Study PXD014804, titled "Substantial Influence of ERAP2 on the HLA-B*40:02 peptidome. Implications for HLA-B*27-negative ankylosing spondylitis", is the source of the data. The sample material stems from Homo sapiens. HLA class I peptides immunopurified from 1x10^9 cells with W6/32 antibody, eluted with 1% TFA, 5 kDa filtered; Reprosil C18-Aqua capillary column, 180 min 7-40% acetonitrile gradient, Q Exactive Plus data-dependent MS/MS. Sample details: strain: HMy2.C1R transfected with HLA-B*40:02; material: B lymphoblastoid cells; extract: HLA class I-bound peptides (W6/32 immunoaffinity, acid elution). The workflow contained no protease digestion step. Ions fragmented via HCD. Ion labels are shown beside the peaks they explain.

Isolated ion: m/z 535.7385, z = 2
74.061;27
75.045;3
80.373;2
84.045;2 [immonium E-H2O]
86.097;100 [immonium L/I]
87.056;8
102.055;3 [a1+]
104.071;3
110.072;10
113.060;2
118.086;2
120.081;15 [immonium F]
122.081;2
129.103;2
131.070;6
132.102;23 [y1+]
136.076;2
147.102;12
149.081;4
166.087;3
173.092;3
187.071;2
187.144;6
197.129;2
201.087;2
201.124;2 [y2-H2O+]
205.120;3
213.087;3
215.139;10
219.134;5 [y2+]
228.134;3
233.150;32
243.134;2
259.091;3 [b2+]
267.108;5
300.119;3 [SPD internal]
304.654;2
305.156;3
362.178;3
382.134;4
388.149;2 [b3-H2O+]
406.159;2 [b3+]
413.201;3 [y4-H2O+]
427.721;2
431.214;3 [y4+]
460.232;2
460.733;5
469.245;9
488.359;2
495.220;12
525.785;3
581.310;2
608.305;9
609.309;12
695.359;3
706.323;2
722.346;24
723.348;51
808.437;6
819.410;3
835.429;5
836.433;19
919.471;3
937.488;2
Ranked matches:
#1 EEFFSPDSL, 98%
Modified residues: none | Molecular formula: C49H67N9O18 | Monoisotopic mass: 1069.4604 Da | Precursor mass error: +1.9 ppm | Bond coverage: 5 of 8 | Species: Homo sapiens | Neutral mass: 1069.462 Da | Order taken from the database: F4-S5, P6-D7
Probably mixed in: HEDLLNITL (2+, m/z 534.29): y2+ 233.15, b2+ 267.11, b3+ 382.13, b4+ 495.22, b5+ 608.31, b6+ 722.35, b7+ 835.43